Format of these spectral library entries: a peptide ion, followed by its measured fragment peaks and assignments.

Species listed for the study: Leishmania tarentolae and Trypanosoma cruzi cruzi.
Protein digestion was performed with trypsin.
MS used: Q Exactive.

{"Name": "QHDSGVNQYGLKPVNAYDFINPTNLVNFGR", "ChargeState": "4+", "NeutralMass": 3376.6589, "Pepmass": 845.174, "peak_mz": [232.139, 233.164, 235.107, 248.116, 249.098, 266.124, 279.098, 311.171, 313.150, 364.124, 381.151, 382.207, 433.693, 493.252, 509.277, 566.299, 592.320, 607.245, 624.273, 660.295, 705.399, 721.286, 738.317, 788.390, 810.895, 819.445, 849.350, 854.925, 866.376, 920.493, 927.940, 935.460, 936.453, 958.491, 976.946, 984.963, 985.456, 993.969, 999.533, 1000.525, 1012.415, 1017.546, 1029.438, 1045.000, 1058.484, 1059.002, 1059.490, 1067.500, 1105.560, 1113.580, 1114.576, 1115.559, 1121.557, 1124.541, 1131.589, 1142.565, 1172.564, 1181.542, 1182.520, 1199.537, 1200.558, 1244.686, 1310.620, 1327.646], "h": [6.10, 5.42, 4.72, 4.12, 9.73, 6.31, 9.36, 6.48, 6.36, 4.72, 4.99, 9.04, 4.79, 23.49, 28.51, 8.29, 31.25, 5.44, 8.08, 13.22, 13.13, 5.17, 6.48, 5.00, 4.86, 28.43, 11.20, 9.82, 8.32, 16.89, 4.22, 4.17, 5.26, 10.95, 8.01, 22.74, 44.50, 27.83, 6.99, 10.51, 9.14, 100.00, 5.86, 4.26, 4.13, 11.67, 12.01, 12.65, 5.64, 4.41, 8.63, 6.38, 5.01, 6.23, 63.76, 20.78, 8.76, 9.00, 12.85, 12.44, 6.26, 5.59, 6.80, 4.89], "ion": ["y(2)", "", "AY internal", "b(2)-H2O", "b(2)-NH3", "b(2)", "YD internal", "PVN internal", "NPT internal", "b(3)-NH3", "b(3)", "PVNA internal", "b(8) 2+", "y(4)", "y(9) 2+", "y(10) 2+", "y(5)", "b(6)-NH3", "b(6)", "PVNAYD internal", "y(6)", "b(7)-NH3", "b(7)", "", "b(15)-NH3 2+", "y(7)", "b(8)-NH3", "b(16) 2+", "b(8)", "y(8)", "b(17)-NH3 2+", "", "b(17) 2+", "", "", "b(18)-H2O 2+", "b(18)-NH3 2+", "b(18) 2+", "y(9)-H2O", "y(9)-NH3", "b(9)-NH3", "y(9)", "b(9)", "", "", "", "", "b(19) 2+", "", "y(10)-H2O", "", "", "", "", "y(10)", "", "b(21)-NH3 2+", "b(11)-H2O", "b(11)-NH3", "b(11)", "", "y(11)", "b(12)-NH3", "b(12)"]}
Conf.: 99%

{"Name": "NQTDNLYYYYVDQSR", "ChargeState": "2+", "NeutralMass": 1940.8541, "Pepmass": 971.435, "peak_mz": [136.076, 175.119, 178.054, 184.072, 198.088, 200.140, 209.055, 226.082, 228.135, 230.078, 243.109, 262.152, 303.130, 309.119, 310.103, 326.146, 327.132, 331.125, 343.160, 344.156, 372.200, 373.185, 390.210, 424.146, 425.132, 441.176, 442.161, 444.210, 459.185, 488.211, 490.198, 505.238, 511.178, 521.160, 528.204, 538.189, 539.171, 555.235, 556.200, 573.229, 590.243, 604.308, 624.269, 634.251, 635.230, 641.290, 651.271, 652.258, 669.285, 686.312, 767.369, 804.355, 815.327, 832.354, 930.433, 932.424, 1093.495, 1256.560, 1369.644, 1483.694, 1485.681, 1598.722, 1699.754, 1789.152], "h": [10.29, 18.12, 4.54, 8.97, 4.85, 5.50, 19.48, 55.91, 5.78, 5.19, 87.01, 12.15, 4.55, 4.45, 7.77, 5.92, 16.92, 14.04, 6.62, 16.93, 5.98, 8.03, 60.01, 8.07, 6.59, 7.92, 6.33, 8.02, 16.05, 4.61, 4.92, 46.83, 6.52, 4.68, 13.01, 6.09, 17.61, 10.71, 20.20, 11.04, 4.57, 28.49, 4.76, 6.74, 6.45, 9.30, 6.49, 15.47, 16.10, 18.15, 50.20, 5.51, 7.57, 10.66, 59.33, 4.49, 90.72, 100.00, 22.12, 23.25, 4.81, 27.34, 37.55, 4.47], "ion": ["immonium Y", "y(1)", "", "", "", "NL-CO internal", "", "b(2)-NH3", "NL internal", "DN internal", "b(2)", "y(2)", "", "", "", "b(3)-H2O", "b(3)-NH3", "TDN internal", "DNL internal", "b(3)", "y(3)-H2O", "y(3)-NH3", "y(3)", "", "", "b(4)-H2O", "b(4)-NH3", "TDNL internal", "b(4)", "y(4)-NH3", "YYY internal", "y(4)", "", "", "", "", "", "", "b(5)-NH3", "b(5)", "", "y(5)", "", "", "", "", "", "", "b(6)-NH3", "b(6)", "y(6)", "", "", "b(7)-NH3", "y(7)", "", "y(8)", "y(9)", "y(10)", "y(11)", "", "y(12)", "y(13)", ""]}
Conf.: 99%